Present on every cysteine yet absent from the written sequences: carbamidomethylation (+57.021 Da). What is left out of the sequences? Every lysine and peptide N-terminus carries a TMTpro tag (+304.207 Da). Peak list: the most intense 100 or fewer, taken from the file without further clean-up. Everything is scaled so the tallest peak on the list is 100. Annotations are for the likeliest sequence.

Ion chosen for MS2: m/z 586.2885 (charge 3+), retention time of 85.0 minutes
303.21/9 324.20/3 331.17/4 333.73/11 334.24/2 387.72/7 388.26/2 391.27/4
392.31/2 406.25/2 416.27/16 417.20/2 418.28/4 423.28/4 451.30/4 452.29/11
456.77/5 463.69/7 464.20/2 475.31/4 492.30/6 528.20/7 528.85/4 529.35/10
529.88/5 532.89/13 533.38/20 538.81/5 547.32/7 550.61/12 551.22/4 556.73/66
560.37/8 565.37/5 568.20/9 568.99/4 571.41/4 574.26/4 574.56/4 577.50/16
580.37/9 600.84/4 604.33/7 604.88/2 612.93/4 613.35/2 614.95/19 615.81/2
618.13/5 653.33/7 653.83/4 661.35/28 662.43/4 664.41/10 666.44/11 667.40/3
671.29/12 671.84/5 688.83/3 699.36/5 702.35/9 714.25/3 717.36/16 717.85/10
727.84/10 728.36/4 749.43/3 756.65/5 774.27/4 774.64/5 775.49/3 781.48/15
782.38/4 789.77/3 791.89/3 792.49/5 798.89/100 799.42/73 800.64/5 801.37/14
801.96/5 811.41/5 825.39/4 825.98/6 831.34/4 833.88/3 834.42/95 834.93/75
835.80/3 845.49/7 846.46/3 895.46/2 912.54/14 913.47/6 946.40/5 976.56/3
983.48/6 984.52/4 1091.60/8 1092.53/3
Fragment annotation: 324.20 y3, 416.27 y8++, 452.29 y5 or b1, 580.37 p-H2O+++, 664.41 b3, 702.35 y7, 717.36 b10++, 798.89 b11++, 811.41 b4, 831.34 y8, 834.42 b12++, 946.40 y9
Rank 1: FPDFDEIHAGYAA - 0.99
Modified residues: only the fixed ones
Theoretical neutral mass: 1755.8429 Da
Mass error: +0.4 ppm
Explained intensity: 28%
From protein: Acireductone dioxygenase (mtnD, A0A291Q4U7)
Measured neutral mass: 1755.844 Da
Order not shown by the fragments: F1-D3, I7-G10

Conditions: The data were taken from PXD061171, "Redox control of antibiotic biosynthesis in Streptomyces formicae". The sample was taken from Streptomyces formicae. The sample: material: whole-cell biomass; medium: SFM agar; time: 5 days growth. The proteins were cleaved with trypsin. Instrument used: Orbitrap Eclipse. Fragmentation used: CID. MS2 resolution: low (0.5 m/z tolerance).